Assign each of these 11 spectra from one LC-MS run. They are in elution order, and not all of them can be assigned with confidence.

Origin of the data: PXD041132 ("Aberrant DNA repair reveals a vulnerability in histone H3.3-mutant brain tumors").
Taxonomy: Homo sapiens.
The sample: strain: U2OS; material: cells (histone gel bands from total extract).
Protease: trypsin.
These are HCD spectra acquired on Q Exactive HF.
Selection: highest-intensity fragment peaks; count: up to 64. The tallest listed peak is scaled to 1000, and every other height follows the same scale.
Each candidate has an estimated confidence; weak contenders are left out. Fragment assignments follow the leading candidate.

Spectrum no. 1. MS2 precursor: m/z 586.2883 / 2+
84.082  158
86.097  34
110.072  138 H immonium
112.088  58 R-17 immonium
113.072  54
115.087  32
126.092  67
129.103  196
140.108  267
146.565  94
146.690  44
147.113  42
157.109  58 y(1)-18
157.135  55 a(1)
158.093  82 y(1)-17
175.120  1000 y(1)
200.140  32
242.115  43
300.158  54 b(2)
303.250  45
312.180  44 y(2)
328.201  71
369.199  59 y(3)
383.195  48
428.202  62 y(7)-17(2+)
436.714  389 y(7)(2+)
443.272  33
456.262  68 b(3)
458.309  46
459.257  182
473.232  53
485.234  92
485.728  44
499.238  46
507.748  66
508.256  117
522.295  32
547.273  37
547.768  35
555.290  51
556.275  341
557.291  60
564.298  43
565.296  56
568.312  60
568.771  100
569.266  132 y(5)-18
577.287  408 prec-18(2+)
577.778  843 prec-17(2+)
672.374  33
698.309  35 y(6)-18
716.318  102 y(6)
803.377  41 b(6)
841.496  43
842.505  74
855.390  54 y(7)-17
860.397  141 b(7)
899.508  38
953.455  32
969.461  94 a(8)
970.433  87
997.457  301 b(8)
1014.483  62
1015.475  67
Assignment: K[Propionyl]DRESMGHR (0.90)
Share of listed intensity explained: 57% | Bond coverage: 5 of 8 | From protein: Heterogeneous nuclear ribonucleoprotein F (HNRNPF, P52597)

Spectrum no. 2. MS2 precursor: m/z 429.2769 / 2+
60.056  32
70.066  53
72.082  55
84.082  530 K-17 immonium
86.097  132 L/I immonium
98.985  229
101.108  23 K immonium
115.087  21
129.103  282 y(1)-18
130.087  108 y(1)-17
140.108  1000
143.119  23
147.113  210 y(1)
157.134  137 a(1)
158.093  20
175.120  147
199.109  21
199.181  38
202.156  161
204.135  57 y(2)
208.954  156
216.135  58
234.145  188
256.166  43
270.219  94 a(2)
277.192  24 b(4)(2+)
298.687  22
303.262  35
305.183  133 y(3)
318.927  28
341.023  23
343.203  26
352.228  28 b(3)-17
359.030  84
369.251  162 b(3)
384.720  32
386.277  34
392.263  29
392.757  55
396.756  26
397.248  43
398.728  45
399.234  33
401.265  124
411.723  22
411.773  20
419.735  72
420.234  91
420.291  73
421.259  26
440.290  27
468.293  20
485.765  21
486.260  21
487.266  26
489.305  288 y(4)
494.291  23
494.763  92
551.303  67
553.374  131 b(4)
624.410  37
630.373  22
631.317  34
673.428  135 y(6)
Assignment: K[Propionyl]LAK[Propionyl]TGK (0.70); else [Propionyl]-KLAK[Propionyl]TGK (0.20)
From protein: UDP-glucuronosyltransferase 2B17 (UGT2B17, O75795)

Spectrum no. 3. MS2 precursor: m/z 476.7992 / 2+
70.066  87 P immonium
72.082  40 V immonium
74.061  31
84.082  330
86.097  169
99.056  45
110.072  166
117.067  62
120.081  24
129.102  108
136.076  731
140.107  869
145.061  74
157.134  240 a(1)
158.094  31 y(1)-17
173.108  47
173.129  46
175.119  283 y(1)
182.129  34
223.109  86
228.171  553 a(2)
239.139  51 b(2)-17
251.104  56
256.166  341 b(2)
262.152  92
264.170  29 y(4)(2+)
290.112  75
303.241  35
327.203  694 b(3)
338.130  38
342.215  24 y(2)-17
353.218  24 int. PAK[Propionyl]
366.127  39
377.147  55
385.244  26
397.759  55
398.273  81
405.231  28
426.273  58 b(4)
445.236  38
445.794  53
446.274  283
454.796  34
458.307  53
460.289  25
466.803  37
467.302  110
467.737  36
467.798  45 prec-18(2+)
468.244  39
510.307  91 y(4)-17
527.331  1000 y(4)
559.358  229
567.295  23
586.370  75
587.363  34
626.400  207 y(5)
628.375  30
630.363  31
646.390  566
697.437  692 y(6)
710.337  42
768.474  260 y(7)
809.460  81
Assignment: K[Propionyl]AAVPAK[Propionyl]R (0.90)
Share of listed intensity explained: 48% | Bond coverage: 5 of 7 | From protein: Nucleolar and coiled-body phosphoprotein 1 (NOLC1, Q14978)

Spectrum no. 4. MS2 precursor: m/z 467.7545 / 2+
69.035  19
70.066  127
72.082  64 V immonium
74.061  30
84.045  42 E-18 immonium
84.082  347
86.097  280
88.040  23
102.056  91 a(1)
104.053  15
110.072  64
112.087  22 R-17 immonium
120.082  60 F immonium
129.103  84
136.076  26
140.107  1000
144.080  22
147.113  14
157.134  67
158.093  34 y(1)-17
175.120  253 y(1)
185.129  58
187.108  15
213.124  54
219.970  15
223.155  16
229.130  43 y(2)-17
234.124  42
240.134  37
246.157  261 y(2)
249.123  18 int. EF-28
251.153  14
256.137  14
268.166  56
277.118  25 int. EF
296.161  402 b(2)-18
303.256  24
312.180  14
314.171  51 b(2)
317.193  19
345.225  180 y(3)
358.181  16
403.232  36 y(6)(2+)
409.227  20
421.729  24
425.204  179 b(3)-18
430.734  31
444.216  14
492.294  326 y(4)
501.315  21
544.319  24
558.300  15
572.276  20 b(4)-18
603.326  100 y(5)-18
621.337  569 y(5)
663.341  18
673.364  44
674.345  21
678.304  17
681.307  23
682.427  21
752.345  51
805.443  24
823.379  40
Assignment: EK[Propionyl]EFVAR (0.90)
Share of listed intensity explained: 49% | Bond coverage: 6 of 6 | From protein: Syntaxin-7 (STX7, O15400)

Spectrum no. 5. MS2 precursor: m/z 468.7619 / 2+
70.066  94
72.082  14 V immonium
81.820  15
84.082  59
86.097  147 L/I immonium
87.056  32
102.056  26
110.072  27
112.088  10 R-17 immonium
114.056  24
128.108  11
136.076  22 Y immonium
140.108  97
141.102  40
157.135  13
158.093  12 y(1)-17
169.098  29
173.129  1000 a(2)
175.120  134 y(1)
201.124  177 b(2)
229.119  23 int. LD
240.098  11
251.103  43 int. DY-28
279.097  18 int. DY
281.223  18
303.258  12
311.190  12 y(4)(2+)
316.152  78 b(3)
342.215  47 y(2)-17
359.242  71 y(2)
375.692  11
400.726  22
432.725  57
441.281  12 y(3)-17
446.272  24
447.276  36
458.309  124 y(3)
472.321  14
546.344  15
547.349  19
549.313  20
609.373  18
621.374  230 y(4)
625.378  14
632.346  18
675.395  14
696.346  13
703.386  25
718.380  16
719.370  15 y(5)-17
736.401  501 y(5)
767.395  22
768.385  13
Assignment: SLDYVK[Propionyl]R (0.90)
Share of listed intensity explained: 75% | Bond coverage: 5 of 6 | From protein: LanC-like protein 2 (LANCL2, Q9NS86)

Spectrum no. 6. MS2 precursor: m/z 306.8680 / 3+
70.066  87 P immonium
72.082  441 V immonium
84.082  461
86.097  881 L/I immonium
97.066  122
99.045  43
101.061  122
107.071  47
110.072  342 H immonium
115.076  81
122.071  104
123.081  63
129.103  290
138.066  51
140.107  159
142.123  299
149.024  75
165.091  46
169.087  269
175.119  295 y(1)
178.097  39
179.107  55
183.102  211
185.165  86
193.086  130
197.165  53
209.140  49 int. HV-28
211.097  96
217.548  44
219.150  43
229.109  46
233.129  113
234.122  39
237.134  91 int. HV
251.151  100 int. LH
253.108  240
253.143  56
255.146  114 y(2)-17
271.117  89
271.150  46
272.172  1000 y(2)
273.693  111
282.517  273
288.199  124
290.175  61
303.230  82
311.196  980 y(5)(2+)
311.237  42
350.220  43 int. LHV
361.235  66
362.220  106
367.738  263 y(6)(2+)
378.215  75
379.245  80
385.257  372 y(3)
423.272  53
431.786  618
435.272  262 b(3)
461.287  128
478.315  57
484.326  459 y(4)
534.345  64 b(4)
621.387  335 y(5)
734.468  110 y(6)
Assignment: K[Propionyl]LHVIPR (0.85); else something unlisted (0.15)
Share of listed intensity explained: 53% | Bond coverage: 6 of 6 | From protein: U3 small nucleolar RNA-interacting protein 2 (RRP9, O43818)

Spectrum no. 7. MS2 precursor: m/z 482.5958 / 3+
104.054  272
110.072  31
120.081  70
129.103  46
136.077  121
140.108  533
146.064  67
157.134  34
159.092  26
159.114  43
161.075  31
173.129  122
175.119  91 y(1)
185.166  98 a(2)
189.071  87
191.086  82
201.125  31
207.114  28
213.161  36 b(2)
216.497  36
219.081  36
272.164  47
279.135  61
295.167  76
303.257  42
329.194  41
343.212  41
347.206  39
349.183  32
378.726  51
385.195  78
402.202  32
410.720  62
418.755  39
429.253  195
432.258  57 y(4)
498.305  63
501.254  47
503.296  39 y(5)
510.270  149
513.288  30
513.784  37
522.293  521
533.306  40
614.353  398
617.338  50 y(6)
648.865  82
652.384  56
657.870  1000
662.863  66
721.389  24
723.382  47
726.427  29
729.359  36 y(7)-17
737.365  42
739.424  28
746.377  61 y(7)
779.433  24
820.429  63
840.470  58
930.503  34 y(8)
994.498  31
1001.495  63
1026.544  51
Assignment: LVDSVK[Propionyl]ENAGTVR with an M+2 precursor (0.40); else something unlisted (0.60)

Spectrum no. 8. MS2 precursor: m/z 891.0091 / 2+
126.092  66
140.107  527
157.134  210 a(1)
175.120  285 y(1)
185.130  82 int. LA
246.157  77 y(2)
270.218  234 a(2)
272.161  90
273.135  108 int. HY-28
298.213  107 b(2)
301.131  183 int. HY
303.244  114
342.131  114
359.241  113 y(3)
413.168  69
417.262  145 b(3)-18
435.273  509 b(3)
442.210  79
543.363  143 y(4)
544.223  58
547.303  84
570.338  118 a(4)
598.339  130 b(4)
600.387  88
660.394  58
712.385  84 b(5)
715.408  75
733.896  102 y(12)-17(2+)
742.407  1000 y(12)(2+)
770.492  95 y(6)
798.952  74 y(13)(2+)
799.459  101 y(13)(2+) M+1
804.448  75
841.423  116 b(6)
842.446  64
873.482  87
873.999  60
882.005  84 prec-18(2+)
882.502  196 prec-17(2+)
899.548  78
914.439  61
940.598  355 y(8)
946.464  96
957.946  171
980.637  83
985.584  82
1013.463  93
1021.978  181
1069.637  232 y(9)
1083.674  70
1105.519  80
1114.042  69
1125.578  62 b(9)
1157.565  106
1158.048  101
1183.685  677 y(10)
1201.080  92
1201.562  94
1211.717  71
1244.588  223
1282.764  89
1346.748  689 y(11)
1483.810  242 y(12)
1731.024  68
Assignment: K[Propionyl]LHYNEGLNIK[Propionyl]LAR (0.80); else [Propionyl]-KLHYNEGLNIK[Propionyl]LAR (0.10)

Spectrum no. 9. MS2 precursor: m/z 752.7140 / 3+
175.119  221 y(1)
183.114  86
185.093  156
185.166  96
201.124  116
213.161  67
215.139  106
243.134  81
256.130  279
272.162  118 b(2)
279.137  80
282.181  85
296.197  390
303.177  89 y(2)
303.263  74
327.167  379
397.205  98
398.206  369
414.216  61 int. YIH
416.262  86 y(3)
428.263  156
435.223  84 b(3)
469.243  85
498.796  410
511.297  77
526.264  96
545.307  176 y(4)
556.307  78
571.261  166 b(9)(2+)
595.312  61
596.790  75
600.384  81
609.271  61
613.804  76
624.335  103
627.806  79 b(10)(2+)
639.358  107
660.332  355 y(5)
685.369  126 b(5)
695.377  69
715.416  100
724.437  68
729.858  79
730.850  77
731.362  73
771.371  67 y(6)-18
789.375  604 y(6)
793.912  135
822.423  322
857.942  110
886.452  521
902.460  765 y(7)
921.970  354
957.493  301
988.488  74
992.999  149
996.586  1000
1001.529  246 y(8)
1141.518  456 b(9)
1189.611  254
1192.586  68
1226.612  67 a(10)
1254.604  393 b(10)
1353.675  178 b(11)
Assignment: SK[Propionyl]YIHPDDELVLEDELQR with an M+1 precursor (0.90)
Share of listed intensity explained: 36% | Bond coverage: 12 of 17 | From protein: DNA polymerase delta subunit 2 (POLD2, P49005)

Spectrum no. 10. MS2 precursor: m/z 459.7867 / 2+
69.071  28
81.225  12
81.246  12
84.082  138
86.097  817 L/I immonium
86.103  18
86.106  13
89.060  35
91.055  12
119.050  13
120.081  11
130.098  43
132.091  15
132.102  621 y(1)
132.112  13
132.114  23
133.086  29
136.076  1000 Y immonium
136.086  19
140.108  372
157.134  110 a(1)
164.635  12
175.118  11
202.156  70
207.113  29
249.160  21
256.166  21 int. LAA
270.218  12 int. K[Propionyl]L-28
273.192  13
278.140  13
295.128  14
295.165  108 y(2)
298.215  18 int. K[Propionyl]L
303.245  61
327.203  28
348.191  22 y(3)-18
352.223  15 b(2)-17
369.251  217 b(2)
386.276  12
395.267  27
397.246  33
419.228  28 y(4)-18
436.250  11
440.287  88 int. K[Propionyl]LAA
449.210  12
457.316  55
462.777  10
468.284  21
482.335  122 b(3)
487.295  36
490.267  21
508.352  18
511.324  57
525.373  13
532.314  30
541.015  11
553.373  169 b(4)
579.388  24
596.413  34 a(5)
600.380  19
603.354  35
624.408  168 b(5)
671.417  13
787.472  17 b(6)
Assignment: K[Propionyl]K[Propionyl]LAAYI (0.90)
Share of listed intensity explained: 70% | Bond coverage: 5 of 6 | From protein: Pachytene checkpoint protein 2 homolog (TRIP13, Q15645)

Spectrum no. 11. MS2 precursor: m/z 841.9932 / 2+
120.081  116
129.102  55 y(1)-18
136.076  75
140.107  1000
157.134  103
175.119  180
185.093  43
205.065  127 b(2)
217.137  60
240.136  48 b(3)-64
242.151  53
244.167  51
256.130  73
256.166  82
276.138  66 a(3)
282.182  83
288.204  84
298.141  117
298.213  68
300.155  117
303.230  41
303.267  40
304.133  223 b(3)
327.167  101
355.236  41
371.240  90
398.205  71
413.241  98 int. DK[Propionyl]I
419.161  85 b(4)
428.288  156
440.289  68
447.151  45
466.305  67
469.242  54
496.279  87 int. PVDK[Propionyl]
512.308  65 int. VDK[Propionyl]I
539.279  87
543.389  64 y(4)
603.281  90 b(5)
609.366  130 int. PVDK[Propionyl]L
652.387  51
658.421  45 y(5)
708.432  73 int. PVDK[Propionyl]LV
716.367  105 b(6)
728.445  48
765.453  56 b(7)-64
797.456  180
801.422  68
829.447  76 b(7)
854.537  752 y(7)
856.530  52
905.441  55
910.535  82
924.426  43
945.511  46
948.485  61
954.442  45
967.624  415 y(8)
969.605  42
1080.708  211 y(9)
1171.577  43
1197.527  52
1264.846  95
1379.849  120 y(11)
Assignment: M[Oxidation]GVDK[Propionyl]IIPVDK[Propionyl]LVK (0.85); else something unlisted (0.15)
Share of listed intensity explained: 42% | Bond coverage: 8 of 13 | From protein: Microtubule-associated protein RP/EB family member 1 (MAPRE1, Q15691)